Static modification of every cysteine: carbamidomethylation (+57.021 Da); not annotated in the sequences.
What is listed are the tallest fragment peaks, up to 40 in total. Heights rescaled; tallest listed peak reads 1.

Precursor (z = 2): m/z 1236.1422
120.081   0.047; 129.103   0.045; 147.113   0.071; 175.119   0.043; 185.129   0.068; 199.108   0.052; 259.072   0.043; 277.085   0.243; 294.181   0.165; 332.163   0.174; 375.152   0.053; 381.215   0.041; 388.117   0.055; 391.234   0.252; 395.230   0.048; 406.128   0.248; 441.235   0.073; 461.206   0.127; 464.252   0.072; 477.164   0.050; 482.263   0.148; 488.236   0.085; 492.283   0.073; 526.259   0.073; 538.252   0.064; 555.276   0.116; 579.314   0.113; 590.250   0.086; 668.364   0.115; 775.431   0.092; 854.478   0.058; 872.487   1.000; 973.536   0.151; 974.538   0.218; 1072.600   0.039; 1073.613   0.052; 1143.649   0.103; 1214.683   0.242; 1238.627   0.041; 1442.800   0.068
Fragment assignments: 147.113: y1; 294.181: y2; 391.234: y3; 492.283: y4; 579.314: y5; 775.431: y7; 872.487: y8; 973.536: y9; 1072.600: y10; 1143.649: y11; 1214.683: y12; 185.129: b2; 332.163: b3; 461.206: b4; 590.250: b5; 129.103: y1-H2O; 854.478: y8-H2O; 199.108: internal PT; 277.085: internal M(ox)E; 381.215: internal PPVS; 388.117: internal M(ox)EE-H2O; 395.230: internal VTPP; 406.128: internal M(ox)EE; 441.235: internal EPTL; 482.263: internal PPVST; 555.276: internal PTLEN; 668.364: internal PTLENI; 120.081: imm(F)
Best hit: AIM(ox)EEPTLENIAAVTPPVSTPFK
Conf.: very strong, 99%
Mods: oxidation on M3 | Theoretical neutral mass: 2470.2665 Da | Mass error: +1.3 ppm | Bond coverage: 15 of 22 | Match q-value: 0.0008 | Protein match: SFRICE_004324 (SFRICE_004324, A0A2H1VGD9) | Protein positions: 247-269 | Taxon: Spodoptera frugiperda

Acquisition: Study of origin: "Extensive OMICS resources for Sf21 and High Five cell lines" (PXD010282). Organisms in this study: Spodoptera frugiperda and Trichoplusia ni. Sample conditions: strain: Sf21; material: cells; extract: tryptic peptides, high pH reversed-phase prefractionated; method: MaxQuant Andromeda peak list, HCD FTMS. Digestion was done with trypsin. Note that fragments of known charge are reported as if singly charged.